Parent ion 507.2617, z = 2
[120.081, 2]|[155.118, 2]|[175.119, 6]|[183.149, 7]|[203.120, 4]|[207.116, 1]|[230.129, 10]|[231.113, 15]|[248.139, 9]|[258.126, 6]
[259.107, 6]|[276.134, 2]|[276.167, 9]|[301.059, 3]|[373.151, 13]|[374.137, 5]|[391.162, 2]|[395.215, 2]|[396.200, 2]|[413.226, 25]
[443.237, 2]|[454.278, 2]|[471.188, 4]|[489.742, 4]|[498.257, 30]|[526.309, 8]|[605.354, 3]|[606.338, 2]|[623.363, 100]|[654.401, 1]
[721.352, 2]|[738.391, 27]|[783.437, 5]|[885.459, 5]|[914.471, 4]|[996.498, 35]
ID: QFDPIHTR
ID confidence: 99%
Mass error: -0.2 ppm
Intensity explained: 74%
Bond coverage: 7 of 7
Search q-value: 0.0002
Protein's organism: Trichoplusia ni
Fragment assignments:
175.119 y(1) +R
276.167 y(2) +T
413.226 y(3) +H
526.309 y(4) +I
623.363 y(5) +P
738.391 y(6) +D
885.459 y(7) +F
443.237 y(7)++
276.134 b(2) +QF
391.162 b(3) +D
395.215 y(3)-H2O
396.200 y(3)-NH3
605.354 y(5)-H2O
606.338 y(5)-NH3
258.126 b(2)-H2O
259.107 b(2)-NH3
373.151 b(3)-H2O
374.137 b(3)-NH3
471.188 b(4)-NH3
248.139 a(2)
498.257 precursor-H2O++
120.081 Imm-F

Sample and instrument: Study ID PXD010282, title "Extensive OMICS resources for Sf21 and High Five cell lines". Organisms in this study: Spodoptera frugiperda and Trichoplusia ni. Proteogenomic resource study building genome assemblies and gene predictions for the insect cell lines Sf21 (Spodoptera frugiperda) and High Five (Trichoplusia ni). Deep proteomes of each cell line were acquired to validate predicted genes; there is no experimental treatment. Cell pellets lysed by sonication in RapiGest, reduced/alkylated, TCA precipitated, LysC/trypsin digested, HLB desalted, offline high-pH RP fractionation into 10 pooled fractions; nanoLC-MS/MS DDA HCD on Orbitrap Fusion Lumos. Cleaved with trypsin. Note that fragments of known charge are reported as if singly charged.